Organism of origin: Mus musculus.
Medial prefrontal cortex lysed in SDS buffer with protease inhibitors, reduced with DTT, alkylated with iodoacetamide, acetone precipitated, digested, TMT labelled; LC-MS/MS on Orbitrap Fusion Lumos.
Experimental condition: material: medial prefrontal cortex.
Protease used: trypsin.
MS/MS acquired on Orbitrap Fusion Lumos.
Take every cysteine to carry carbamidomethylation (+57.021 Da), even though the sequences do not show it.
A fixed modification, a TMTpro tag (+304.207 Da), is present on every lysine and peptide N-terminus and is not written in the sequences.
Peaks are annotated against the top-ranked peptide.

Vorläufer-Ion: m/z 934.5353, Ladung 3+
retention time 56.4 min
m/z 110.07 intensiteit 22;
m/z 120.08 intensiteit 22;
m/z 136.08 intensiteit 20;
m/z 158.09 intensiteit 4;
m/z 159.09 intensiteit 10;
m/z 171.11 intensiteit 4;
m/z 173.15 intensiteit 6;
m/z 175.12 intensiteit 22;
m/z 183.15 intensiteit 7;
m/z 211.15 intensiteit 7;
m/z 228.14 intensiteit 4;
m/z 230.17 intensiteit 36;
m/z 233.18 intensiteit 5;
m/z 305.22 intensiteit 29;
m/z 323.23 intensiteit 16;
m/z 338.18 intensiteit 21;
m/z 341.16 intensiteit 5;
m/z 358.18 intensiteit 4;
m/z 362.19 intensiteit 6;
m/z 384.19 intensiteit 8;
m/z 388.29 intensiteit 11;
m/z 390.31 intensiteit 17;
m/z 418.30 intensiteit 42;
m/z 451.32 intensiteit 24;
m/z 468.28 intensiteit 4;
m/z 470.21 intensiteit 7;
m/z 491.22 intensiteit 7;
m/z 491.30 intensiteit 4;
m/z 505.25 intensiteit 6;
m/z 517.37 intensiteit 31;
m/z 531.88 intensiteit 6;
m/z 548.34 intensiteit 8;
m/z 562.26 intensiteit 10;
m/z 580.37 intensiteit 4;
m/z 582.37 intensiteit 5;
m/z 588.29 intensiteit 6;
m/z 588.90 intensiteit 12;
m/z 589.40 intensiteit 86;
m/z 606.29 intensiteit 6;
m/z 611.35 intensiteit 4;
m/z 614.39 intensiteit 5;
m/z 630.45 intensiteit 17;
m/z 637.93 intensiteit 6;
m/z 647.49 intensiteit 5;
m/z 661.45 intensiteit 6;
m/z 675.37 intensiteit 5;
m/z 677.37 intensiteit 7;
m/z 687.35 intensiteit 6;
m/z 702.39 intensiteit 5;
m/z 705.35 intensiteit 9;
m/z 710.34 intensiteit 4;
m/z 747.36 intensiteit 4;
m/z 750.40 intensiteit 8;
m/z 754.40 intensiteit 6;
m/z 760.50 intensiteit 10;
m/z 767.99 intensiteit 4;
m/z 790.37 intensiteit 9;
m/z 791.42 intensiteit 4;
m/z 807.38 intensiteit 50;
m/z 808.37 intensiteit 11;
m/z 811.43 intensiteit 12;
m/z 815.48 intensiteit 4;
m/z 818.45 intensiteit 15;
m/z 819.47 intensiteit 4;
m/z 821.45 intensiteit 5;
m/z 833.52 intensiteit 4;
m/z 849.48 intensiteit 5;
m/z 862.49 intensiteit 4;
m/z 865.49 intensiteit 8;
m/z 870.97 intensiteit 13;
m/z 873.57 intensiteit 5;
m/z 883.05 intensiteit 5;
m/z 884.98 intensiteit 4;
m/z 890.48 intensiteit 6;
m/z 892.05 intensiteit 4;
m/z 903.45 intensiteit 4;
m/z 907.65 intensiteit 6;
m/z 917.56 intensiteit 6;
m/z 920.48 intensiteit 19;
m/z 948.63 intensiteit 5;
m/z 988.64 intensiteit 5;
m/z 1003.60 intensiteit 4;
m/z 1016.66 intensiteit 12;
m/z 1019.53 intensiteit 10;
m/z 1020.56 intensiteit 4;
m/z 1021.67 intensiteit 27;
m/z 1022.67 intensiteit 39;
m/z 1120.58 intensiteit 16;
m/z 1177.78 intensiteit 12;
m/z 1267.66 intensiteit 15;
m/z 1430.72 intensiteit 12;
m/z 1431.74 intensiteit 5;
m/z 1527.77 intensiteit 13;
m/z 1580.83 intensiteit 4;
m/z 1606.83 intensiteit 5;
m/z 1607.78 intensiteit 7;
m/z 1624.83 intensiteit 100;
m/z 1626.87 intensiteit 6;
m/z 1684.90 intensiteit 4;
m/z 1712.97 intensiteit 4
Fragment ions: y1 +R (175.12) | y2 +Y (338.18) | y5 +GWE (710.34) | y6 +P (807.38) | y7 +L (920.48) | y8 +V (1019.53) | y9 +T (1120.58) | y10 +F (1267.66) | y11 +Y (1430.72) | y12 +P (1527.77) | y13 +P (1624.83) | b1 +L (418.30) | b2 +V (517.37) | b3 +L (630.45) | b4++ +K (531.88) | b5 +D (1177.78) | b5++ (589.40) | b6++ +P (637.93) | b8++ +PY (767.99) | b10++ +FT (892.05) | y1-NH3 (158.09) | y6-NH3 (790.37) | y13-H2O (1606.83) | y13-NH3 (1607.78) | a1 (390.31) | LP-CO internal (183.15) | LP internal (211.15) | PGW internal (341.16) | PPY internal (358.18) | PGWE internal (470.21) | PPYF internal (505.25) | KD internal (548.34) | PPYFT internal (606.29) | VLKD internal (760.50) | imm. F (120.08) | imm. Y (136.08) | imm. W (159.09) | tag ion (305.22)
Putative peptide: LVLKDPPYFTVLPGWEYR (99%)
Mods: only the fixed ones; Explained intensity: 57%; Bond coverage: 15 of 17; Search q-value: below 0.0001; Protein match: Protein turtle homolog B (Igsf9b, E9PZ19); Location: 414-431; Taxon: Mus musculus; Order not shown by the fragments: G14-E16